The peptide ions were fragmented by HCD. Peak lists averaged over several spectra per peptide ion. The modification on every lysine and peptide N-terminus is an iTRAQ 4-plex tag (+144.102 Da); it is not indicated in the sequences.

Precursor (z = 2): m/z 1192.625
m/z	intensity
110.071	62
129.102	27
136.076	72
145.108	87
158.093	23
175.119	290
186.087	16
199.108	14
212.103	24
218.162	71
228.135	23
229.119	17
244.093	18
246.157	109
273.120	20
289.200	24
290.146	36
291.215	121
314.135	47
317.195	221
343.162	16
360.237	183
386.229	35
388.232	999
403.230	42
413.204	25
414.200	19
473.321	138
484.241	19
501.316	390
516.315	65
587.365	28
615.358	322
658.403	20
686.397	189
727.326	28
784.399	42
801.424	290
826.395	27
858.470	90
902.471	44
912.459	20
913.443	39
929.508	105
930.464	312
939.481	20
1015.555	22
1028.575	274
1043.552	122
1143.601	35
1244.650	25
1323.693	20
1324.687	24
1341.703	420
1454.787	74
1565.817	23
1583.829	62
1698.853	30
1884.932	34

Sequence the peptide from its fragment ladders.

With a charge of 2+, the precursor at m/z 1192.625 amounts to 2383.235 Da as a neutral molecule.

y-ion ladder, read starting at the C-terminus, from H2O plus a proton (19.018):
y1 175.119: +156.101 = R
y2 290.146: +115.027 = D
y3 403.230: +113.084 = L/I
y4 516.315: +113.085 = L/I
y? 858.470: +342.155 = an unresolved gap
y? 929.508: +71.038 = A
y? 1028.575: +99.067 = V
y? 1143.601: +115.026 = D
y? 1244.650: +101.049 = T
y? 1341.703: +97.053 = P
y? 1454.787: +113.084 = L/I
y? 1698.853: +244.066 = a gap (could be D + E, in either order)
From: last y ion; to: whole peptide (MH+); difference: 685.39 = an unresolved gap

b ions in order from the N-terminus, measured from a proton (1.007):
b1 246.157: +245.150 = T with the terminal +144.10
b2 317.195: +71.038 = A
b3 388.232: +71.037 = A
b4 501.316: +113.084 = L/I
b5 615.358: +114.042 = N
b6 686.397: +71.039 = A
b7 801.424: +115.027 = D
b8 930.464: +129.040 = E
b9 1043.552: +113.088 = L/I

What the steps support is TAALNADELPTDVA{342.155}LLDR; they leave the rest open. Each L may be isoleucine.

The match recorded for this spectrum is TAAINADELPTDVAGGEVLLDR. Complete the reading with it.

- GGEV: calculated 342.154, observed 342.155
The peptide's calculated mass is 2383.235 Da.

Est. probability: 99%
What each peak is: 175.119: y_1 | 290.146: y_2 | 403.230: y_3 | 516.315: y_4 | 858.470: y_8 | 929.508: y_9 | 1028.575: y_10 | 1143.601: y_11 | 1244.650: y_12 | 1341.703: y_13 | 1454.787: y_14 | 1698.853: y_16 | 246.157: b_1 | 317.195: b_2 | 388.232: b_3 | 501.316: b_4 | 615.358: b_5 | 686.397: b_6 | 801.424: b_7 | 930.464: b_8 | 1043.552: b_9 | 158.093: y_1-NH3 | 273.120: y_2-NH3 | 1323.693: y_13-H2O | 1324.687: y_13-NH3 | 784.399: b_7-NH3 | 912.459: b_8-H2O | 913.443: b_8-NH3 | 218.162: a_1 | 289.200: a_2 | 360.237: a_3 | 473.321: a_4 | 587.365: a_5 | 658.403: a_6 | 902.471: a_8 | 1015.555: a_9 | 186.087: int(NA) | 199.108: int(PT) | 228.135: int(IN) | 229.119: int(EV) | 244.093: int(GGE) | 314.135: int(PTD) | 343.162: int(DVAG) | 413.204: int(PTDV) | 414.200: int(INAD) | 484.241: int(PTDVA) | 145.108: whole tag